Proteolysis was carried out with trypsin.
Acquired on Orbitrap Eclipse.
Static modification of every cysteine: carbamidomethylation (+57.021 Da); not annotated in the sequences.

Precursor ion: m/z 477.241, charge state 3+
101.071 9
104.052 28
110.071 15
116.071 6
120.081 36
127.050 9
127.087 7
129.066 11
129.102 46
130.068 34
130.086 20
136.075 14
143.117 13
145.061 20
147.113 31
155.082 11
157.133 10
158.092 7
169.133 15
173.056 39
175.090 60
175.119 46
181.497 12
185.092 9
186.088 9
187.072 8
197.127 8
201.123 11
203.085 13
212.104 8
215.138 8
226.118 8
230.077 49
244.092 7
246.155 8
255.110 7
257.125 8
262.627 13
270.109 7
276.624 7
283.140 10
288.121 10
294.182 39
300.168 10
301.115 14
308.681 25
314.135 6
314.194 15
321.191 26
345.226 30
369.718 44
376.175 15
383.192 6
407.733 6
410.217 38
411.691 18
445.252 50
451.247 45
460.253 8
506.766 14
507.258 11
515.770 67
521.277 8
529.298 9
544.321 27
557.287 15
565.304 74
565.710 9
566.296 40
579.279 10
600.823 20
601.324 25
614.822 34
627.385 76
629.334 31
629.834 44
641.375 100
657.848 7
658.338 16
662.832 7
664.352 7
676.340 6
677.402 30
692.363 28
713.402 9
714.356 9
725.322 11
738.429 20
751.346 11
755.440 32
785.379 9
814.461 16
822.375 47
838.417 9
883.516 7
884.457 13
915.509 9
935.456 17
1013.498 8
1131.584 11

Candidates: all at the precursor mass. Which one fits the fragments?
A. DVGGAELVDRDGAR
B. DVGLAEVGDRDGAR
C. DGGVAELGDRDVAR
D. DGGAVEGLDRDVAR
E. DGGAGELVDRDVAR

Candidate D. Number of matched b and y ions: 6 for A, 4 for B, 12 for C, 14 for D and 12 for E.

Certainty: 0.99
Annotation:
- a2, 145.061
- y1-NH3, 158.092
- b2, 173.056
- y1, 175.119
- internal GGA, 186.088
- b3, 230.077
- y2, 246.155
- y5-NH3^2+, 300.168
- b4, 301.115
- y5^2+, 308.681
- y3, 345.226
- y8^2+, 451.247
- y4, 460.253
- y9-H2O^2+, 506.766
- y9-NH3^2+, 507.258
- y9^2+, 515.770
- y10^2+, 565.304
- y11^2+, 600.823
- y11^2+ M+1, 601.324
- y12^2+, 629.334
- y12^2+ M+1, 629.834
- y13^2+, 657.848
- y6-NH3, 714.356
- y8-NH3, 884.457
- y9-NH3, 1013.498